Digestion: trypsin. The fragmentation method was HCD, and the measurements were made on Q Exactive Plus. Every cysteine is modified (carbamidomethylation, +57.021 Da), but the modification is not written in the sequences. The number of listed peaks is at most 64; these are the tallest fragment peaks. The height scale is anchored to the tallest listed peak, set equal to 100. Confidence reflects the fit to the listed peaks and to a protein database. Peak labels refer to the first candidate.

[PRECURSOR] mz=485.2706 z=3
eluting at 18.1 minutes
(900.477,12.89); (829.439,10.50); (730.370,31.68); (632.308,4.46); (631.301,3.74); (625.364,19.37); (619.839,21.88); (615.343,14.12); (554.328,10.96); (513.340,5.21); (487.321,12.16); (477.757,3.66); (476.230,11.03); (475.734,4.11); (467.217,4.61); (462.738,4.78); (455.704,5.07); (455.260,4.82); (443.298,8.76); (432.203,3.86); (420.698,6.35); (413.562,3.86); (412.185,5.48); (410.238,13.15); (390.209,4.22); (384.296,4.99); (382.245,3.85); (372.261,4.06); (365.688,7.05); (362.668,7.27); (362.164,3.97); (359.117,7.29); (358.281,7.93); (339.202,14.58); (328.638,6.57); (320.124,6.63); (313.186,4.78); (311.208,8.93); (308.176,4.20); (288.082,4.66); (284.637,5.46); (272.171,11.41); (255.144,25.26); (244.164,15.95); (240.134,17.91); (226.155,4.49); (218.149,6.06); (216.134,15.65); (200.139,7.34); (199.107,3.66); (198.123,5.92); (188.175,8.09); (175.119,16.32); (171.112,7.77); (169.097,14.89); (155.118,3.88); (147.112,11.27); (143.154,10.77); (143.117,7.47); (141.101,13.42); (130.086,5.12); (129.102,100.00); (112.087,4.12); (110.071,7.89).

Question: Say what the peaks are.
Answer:
- y1-H2O, 129.102
- y1-NH3, 130.086
- y1, 147.112
- b2-H2O, 198.123
- b2-NH3, 199.107
- b2, 216.134
- y2-H2O, 226.155
- internal-PAA, 240.134
- y2, 244.164
- internal-DGD, 288.082
- y6^2+, 308.176
- b3, 313.186
- internal-PAAV, 339.202
- internal-DGDA, 359.117
- y7^2+, 365.688
- y3, 372.261
- internal-PAAVA, 410.238
- y13^3+, 413.562
- y4, 443.298
- b5, 455.260
- b6, 554.328
- y6, 615.343
- y13^2+, 619.839
- b7, 625.364
- y7, 730.370
- y8, 829.439
- y9, 900.477

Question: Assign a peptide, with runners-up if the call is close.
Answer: SKPAAVAVDGDAKPK
Match probability: 0.99